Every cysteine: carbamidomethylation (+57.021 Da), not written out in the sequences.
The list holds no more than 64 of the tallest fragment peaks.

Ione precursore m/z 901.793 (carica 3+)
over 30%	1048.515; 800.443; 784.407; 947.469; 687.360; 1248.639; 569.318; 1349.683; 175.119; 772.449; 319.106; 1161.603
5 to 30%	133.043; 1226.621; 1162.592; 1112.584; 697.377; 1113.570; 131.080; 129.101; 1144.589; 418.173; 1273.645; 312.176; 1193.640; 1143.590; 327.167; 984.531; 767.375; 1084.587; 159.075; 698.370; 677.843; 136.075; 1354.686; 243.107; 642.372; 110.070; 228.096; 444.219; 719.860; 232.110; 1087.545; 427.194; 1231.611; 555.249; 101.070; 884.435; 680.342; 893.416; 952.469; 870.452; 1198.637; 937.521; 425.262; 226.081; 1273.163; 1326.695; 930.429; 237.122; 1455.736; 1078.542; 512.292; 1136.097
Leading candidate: SACVLRIPSQNQTSLTYSQGSLHR
Match probability: 99%
PTMs: only the fixed ones; Chemical formula: C113H187N37O38S; Calculated monoisotopic mass: 2702.3558 Da
Matched peaks: 175.119 y1, 312.176 y2, 425.262 y3, 512.292 y4, 569.318 y5, 697.377 y6, 784.407 y7, 947.469 y8, 1048.515 y9, 1161.603 y10, 1248.639 y11, 1349.683 y12, 952.469 y17++, 1143.590 y20++, 1273.163 y22++, 159.075 b2, 319.106 b3, 418.173 b4, 687.360 b6, 800.443 b7, 984.531 b9, 1112.584 b10, 1226.621 b11, 1354.686 b12, 677.843 b12++, 1455.736 b13, 680.342 y6-NH3, 767.375 y7-NH3, 930.429 y8-NH3, 1144.589 y10-NH3, 1231.611 y11-NH3, 1078.542 y19-NH3++, 719.860 b13-NH3++, 870.452 b16-NH3++, 1087.545 b20-H2O++, 131.080 a2, 772.449 a7, 1084.587 a10, 1198.637 a11, 1326.695 a12, 243.107 int. QN, 427.194 int. PSQN, 555.249 int. PSQNQ, 101.070 immonium Q, 110.070 immonium H, 133.043 immonium C(cam), 136.075 immonium Y

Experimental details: Conditions of this sample: run type: standard. Fragmentation | HCD. Sample: chemically synthesised peptides.